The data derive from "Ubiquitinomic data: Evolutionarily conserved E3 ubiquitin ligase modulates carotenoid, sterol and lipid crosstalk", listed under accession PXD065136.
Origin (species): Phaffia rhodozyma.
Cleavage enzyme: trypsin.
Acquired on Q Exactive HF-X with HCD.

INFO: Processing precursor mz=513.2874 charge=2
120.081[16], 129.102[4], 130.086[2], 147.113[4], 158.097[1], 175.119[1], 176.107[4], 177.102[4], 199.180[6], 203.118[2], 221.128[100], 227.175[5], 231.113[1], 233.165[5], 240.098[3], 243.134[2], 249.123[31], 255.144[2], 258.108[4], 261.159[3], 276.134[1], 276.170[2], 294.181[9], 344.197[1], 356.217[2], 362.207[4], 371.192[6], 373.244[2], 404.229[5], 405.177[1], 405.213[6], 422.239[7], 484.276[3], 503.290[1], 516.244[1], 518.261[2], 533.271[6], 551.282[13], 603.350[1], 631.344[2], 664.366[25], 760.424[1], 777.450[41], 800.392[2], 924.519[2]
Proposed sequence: TFLLEQFK, probability 99%
Modified residues: none
Calculated monoisotopic mass: 1024.5593 Da
Mass error: +0.9 ppm
Intensity explained: 93%
Bonds covered: 7 of 7
Ions assigned: 147.113 [y1], 294.181 [y2], 422.239 [y3], 551.282 [y4], 664.366 [y5], 777.450 [y6], 924.519 [y7], 249.123 [b2], 362.207 [b3], 129.102 [y1-18], 130.086 [y1-17], 276.170 [y2-18], 404.229 [y3-18], 405.213 [y3-17], 533.271 [y4-18], 760.424 [y6-17], 231.113 [b2-18], 344.197 [b3-18], 221.128 [a2], 199.180 [internal-LL-28], 227.175 [internal-LL], 233.165 [internal-FL-28], 240.098 [internal-EQ-18], 243.134 [internal-LE], 258.108 [internal-EQ], 261.159 [internal-FL], 276.134 [internal-QF], 356.217 [internal-LLE], 371.192 [internal-LEQ], 405.177 [internal-EQF], 484.276 [internal-LLEQ], 518.261 [internal-LEQF], 120.081 [imm. F]